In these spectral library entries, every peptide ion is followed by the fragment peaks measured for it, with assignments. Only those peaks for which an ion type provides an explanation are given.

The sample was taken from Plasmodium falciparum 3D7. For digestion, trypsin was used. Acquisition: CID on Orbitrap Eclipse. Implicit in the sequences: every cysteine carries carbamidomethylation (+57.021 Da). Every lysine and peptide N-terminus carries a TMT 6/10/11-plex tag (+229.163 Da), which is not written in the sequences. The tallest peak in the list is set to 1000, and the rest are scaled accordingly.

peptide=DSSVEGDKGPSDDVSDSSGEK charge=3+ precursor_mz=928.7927
[874.423, 1000] (b_13(2+)); [816.910, 997] (b_12(2+)); [919.422, 989] (b_7); [736.404, 935] (y_5); [1024.988, 918] (b_16(2+)); [1152.559, 627] (y_9)
[1037.533, 590] (y_8); [747.373, 304] (b_5); [920.452, 281] (y_7-H2O); [1019.505, 278] (y_16(2+)); [1220.591, 227] (y_20(2+)); [938.463, 188] (y_7)
[345.197, 140] (b_1); [638.843, 137] (b_8(2+)); [376.276, 136] (y_1); [933.479, 134] (y_14(2+)); [1205.051, 132] (b_20(2+)); [1508.695, 106] (y_13)
[851.430, 98] (y_6); [667.354, 97] (b_9(2+)); [1015.986, 90] (b_16-H2O(2+)); [519.262, 83] (b_3); [1084.024, 80] (y_17(2+)); [1451.675, 77] (y_12)
[1267.593, 73] (y_10); [562.339, 70] (y_3); [618.331, 70] (b_4); [1059.495, 64] (b_17-H2O(2+)); [649.372, 62] (y_4)
P(correct): 0.99